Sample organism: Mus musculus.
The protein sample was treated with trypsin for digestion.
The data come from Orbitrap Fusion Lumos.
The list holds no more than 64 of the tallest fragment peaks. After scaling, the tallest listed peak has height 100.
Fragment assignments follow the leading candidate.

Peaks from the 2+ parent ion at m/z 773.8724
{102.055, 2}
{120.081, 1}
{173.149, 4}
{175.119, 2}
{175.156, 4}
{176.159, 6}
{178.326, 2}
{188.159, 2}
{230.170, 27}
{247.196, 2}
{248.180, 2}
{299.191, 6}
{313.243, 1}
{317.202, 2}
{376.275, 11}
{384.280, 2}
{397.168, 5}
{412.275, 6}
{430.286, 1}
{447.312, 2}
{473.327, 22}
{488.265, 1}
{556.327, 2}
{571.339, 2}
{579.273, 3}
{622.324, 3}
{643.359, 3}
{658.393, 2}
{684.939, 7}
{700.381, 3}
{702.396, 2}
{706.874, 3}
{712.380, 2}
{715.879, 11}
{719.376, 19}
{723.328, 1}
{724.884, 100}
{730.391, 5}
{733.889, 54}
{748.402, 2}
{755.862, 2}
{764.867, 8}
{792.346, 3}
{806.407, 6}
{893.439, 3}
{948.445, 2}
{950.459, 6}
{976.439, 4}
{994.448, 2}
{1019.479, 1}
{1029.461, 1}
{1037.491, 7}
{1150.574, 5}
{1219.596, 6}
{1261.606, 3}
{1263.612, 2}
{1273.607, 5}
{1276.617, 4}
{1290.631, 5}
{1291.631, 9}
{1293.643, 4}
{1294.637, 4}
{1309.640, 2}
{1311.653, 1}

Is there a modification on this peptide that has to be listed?
Yes, it is modified: a TMT 6/10/11-plex tag on the N-terminus, phosphorylation on S1, methylthio (MMTS) blocking on C8 and a TMT 6/10/11-plex tag on K10.

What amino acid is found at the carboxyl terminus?
Lysine [K].

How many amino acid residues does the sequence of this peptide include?
Its length is 10 residues.

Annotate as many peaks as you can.
mz,ion
376.275,y1 +K[+229.1629]
473.327,y2 +P
622.324,y3 +C[+45.9877]
719.376,y4 +P
806.407,y5 +S
893.439,y6 +S
950.459,y7 +G
1037.491,y8 +S
1150.574,y9 +L
397.168,b1 +[+229.1629]-S[+79.9663]
1019.479,y8-H2O
412.275,b2-H3PO4
579.273,b3-H2O
556.327,b4-H3PO4
643.359,b5-H3PO4
723.328,b5-H2O
730.391,b6-H3PO4
976.439,b8-H3PO4
724.884,precursor-H3PO4²⁺
764.867,precursor-H2O²⁺
230.170,whole tag

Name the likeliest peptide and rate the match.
{"[+229.1629]-S[+79.9663]LSGSSPC[+45.9877]PK[+229.1629]": "near certain"}

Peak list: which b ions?
b1.

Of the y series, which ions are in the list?
y1, y2, y3, y4, y5, y6, y7, y8 and y9.

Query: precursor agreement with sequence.
The calculated value is m/z 773.8742, and the resulting error is -2.3 ppm.

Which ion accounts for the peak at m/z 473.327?
Peak at m/z 473.327, assigned y2: the last 2 residues (PK), charge 1+.